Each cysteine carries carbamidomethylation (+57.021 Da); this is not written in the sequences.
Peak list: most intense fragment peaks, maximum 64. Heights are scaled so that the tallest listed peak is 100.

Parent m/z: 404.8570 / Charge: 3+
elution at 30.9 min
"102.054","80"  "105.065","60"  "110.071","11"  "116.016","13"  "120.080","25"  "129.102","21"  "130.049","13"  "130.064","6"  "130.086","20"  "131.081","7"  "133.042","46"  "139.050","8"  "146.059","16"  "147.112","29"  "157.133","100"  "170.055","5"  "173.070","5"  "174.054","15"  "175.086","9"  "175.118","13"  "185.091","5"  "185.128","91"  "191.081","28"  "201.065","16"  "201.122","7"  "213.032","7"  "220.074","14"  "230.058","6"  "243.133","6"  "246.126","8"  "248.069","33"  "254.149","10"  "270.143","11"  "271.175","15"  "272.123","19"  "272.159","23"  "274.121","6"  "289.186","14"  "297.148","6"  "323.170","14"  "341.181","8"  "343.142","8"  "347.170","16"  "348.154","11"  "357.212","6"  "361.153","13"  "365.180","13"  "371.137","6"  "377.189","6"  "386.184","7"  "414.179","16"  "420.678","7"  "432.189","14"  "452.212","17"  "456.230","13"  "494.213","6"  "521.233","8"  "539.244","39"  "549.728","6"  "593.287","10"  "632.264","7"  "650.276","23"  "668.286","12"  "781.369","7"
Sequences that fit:
  ALSCLESSW(diox)K (0.90)
Elemental formula: C51H81N13O19S
Mass error: -0.1 ppm
Explained intensity: 55%
Bond coverage: 8 of 9
Measured neutral mass: 1211.549 Da
Assignments: 102.05 is immonium E, 129.10 is y1-H2O, 130.09 is y1-NH3, 133.04 is immonium C(cam), 147.11 is y1, 157.13 is a2, 185.13 is b2, 254.15 is b3-H2O, 272.16 is b3, 343.14 is LSC-H2O internal, 347.17 is y2-H2O, 348.15 is y2-NH3, 361.15 is LSC internal, 365.18 is y2, 414.18 is b4-H2O, 432.19 is b4, 452.21 is y3, 521.23 is y4-H2O, 539.24 is y4, 650.28 is y5-H2O, 668.29 is y5, 781.37 is y6

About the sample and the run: Biological source: Mus musculus. Experimental condition: material: blood plasma. Digestion was done with trypsin. How were the ions fragmented? By HCD.